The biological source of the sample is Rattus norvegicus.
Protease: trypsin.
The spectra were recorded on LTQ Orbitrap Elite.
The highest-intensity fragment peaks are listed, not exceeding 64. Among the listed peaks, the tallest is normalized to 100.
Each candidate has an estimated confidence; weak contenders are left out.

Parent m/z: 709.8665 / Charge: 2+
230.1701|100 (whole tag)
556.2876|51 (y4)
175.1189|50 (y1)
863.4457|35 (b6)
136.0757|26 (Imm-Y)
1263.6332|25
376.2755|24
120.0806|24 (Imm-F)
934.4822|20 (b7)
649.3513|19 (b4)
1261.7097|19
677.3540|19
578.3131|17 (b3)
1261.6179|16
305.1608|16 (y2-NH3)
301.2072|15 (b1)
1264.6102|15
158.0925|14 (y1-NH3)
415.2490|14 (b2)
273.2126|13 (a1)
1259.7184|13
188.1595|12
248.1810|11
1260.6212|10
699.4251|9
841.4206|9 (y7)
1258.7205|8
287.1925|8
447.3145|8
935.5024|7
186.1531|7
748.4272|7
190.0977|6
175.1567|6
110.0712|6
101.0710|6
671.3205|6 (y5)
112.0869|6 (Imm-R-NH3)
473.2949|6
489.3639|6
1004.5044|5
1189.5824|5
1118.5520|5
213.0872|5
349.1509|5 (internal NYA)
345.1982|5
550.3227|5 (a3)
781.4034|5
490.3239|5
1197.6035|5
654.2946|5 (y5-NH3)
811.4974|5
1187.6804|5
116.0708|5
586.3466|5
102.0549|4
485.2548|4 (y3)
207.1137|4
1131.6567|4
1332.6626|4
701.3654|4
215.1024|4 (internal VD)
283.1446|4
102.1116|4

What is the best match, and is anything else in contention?
(tmt)-ANYAVDAYFR
ID confidence: confident, 99%

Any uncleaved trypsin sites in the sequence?
No missed sites.

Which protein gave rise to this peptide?
SWI/SNF related, matrix associated, actin dependent regulator of chromatin, subfamily a, member 1 (Smarca1, A0A8I5YCJ3), residues 747 to 756; it is shared, with other genes numbering 1.

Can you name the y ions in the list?
y1, y3, y4, y5 and y7.